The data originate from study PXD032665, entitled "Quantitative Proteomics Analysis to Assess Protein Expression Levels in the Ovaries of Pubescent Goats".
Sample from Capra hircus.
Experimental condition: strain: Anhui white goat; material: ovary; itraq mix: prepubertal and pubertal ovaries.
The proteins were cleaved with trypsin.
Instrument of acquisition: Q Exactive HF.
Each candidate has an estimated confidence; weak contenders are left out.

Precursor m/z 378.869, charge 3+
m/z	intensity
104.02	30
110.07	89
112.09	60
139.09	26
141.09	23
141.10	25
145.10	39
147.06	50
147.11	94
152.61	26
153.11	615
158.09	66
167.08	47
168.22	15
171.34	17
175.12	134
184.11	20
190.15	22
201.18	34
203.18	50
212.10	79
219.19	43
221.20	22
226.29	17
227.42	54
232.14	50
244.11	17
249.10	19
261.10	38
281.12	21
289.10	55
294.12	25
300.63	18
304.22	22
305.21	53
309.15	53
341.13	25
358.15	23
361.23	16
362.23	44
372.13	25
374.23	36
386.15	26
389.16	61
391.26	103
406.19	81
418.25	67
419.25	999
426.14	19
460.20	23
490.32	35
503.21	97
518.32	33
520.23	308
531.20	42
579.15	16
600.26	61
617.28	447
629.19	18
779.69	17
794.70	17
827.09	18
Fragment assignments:
- imm(R-NH3), 112.09
- y1-NH3, 158.09
- y1, 175.12
- internal PN-CO, 184.11
- internal PN, 212.10
- y2, 232.14
- internal NC(pam)-CO, 261.10
- internal NC(pam), 289.10
- y5-NH3++, 300.63
- y5++, 309.15
- internal PNC(pam), 386.15
- y3-NH3, 389.16
- a1, 391.26
- y3, 406.19
- b1, 419.25
- a2, 490.32
- y4-NH3, 503.21
- b2, 518.32
- y4, 520.23
- y5-NH3, 600.26
- y5, 617.28
Candidates:
- (itraq8)-NVPNC(pam)GR (confidence 90%)
Modifications: an iTRAQ 8-plex tag on the N-terminus and propionamide on C5 | Chemical formula: C39[13C]7H79N16[15N]O14S | Monoisotopic mass: 1133.5918 Da | Intensity explained: 60% | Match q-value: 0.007 | Neutral mass: 1133.585 Da | Order not shown by the fragments: none